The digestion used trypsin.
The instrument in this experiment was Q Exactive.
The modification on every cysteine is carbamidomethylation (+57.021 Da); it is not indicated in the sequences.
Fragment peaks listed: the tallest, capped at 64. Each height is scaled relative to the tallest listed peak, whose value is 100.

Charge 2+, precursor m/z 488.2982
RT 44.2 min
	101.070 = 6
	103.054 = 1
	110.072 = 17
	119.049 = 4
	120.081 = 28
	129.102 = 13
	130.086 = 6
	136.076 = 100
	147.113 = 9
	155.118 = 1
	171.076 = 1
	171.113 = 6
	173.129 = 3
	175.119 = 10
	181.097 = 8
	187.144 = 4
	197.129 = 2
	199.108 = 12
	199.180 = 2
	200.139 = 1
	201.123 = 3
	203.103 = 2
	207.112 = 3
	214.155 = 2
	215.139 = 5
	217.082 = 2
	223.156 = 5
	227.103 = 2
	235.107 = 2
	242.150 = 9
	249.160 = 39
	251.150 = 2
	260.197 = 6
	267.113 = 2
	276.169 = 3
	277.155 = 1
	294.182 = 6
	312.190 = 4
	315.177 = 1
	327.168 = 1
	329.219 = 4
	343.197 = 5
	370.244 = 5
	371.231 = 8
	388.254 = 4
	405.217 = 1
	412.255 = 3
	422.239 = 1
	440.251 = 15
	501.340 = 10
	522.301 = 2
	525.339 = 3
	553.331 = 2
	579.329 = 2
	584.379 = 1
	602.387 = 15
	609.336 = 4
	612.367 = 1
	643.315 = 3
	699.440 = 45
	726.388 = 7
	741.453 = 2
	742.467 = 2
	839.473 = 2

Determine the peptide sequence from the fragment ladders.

With m/z 488.2982 and charge 2+, the precursor has a neutral mass of 974.582 Da.

From the C-terminus, the y series, with water plus one proton (19.018) as its origin:
y1 147.113: +128.095 = K
y2 260.197: +113.084 = L/I
y3 388.254: +128.057 = Q
y4 501.340: +113.086 = L/I
y5 602.387: +101.047 = T
y6 699.440: +97.053 = P
From the end of the y ladder to the whole peptide (MH+): 276.15 = possibly L/I + Y (order not shown)

These steps get as far as (276.15 Da)PTLQLK, leaving the gaps open. L = Leu or Ile.

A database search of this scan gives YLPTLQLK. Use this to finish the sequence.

276.15: YL, 276.147 by calculation
Its calculated mass is 974.580 Da, and the precursor gives 974.582.

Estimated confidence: confident
Marked peaks: 101.070 -> imm(Q); 129.102 -> y1-18; 130.086 -> y1-17; 136.076 -> imm(Y); 147.113 -> y1; 171.113 -> internal PT-28; 181.097 -> internal PT-18; 187.144 -> internal TL-28; 197.129 -> internal TL-18; 199.108 -> internal PT; 214.155 -> internal LQ-28; 215.139 -> internal TL; 242.150 -> internal LQ; 249.160 -> a2; 260.197 -> y2; 277.155 -> b2; 294.182 -> internal LPT-18; 312.190 -> internal LPT; 343.197 -> internal TLQ; 370.244 -> y3-18; 371.231 -> y3-17; 388.254 -> y3; 440.251 -> internal PTLQ; 501.340 -> y4; 584.379 -> y5-18; 602.387 -> y5; 699.440 -> y6